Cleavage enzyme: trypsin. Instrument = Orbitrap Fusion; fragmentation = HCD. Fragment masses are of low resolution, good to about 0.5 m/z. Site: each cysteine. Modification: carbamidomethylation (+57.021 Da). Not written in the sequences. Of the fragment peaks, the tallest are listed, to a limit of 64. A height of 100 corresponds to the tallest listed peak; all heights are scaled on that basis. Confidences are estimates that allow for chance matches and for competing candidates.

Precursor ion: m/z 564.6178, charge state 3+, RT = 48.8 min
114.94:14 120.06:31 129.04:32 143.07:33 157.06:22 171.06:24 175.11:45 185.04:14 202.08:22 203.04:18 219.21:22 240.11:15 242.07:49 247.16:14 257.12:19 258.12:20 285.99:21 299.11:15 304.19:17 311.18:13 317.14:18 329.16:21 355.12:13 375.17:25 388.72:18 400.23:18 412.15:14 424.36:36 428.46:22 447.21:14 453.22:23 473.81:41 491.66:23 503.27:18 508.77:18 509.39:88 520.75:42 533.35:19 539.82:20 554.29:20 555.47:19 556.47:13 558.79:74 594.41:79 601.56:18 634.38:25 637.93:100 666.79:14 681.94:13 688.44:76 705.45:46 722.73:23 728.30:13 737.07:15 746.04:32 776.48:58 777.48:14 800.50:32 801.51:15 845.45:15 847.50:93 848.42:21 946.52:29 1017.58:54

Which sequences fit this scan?
GGSDTSAVAVAAAMKAER
ID confidence: high

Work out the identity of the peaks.
114.94 = b_2; 175.11 = y_1; 202.08 = b_3; 299.11 = b_4-H2O; 304.19 = y_2; 317.14 = b_4; 375.17 = y_3; 388.72 = y_7++; 400.23 = b_5-H2O; 424.36 = y_8++; 473.81 = y_9++; 503.27 = y_4; 509.39 = y_10++; 594.41 = y_12++; 634.38 = y_5; 637.93 = y_13++; 688.44 = y_14++; 705.45 = y_6; 728.30 = b_9-H2O; 737.07 = y_15-H2O++; 746.04 = y_15++; 776.48 = y_7; 777.48 = y_7 M+1; 845.45 = b_10; 847.50 = y_8; 848.42 = y_8 M+1; 946.52 = y_9; 1017.58 = y_10